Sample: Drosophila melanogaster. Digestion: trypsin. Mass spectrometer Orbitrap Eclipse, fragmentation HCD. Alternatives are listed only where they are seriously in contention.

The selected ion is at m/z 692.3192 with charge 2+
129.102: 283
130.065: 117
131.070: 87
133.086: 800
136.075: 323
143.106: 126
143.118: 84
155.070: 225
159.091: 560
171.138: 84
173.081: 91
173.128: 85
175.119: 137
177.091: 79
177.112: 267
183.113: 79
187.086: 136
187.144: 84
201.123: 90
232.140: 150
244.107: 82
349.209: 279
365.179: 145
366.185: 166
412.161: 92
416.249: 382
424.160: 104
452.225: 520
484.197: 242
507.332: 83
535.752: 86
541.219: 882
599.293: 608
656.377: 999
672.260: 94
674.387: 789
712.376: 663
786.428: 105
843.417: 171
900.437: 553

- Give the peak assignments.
  175.119 (y1), 232.140 (y2), 452.225 (y4), 599.293 (y5), 712.376 (y6), 843.417 (y7), 900.437 (y8), 484.197 (b3), 541.219 (b4), 672.260 (b5), 244.107 (int WG), 136.075 (imm(Y)), 159.091 (imm(W))

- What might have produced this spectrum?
  [Gln->pyro-Glu]-QWWGMLFGYGR
Posterior probability: 0.99

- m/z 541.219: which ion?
  The peak at m/z 541.219 belongs to b4, i.e. the first 4 residues (QWWG), charge 1+.

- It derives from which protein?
  Protein valois (vls, Q9VIP8), residues 75 to 85; number of other genes with the same peptide: 1.

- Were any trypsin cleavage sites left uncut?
  The peptide contains none.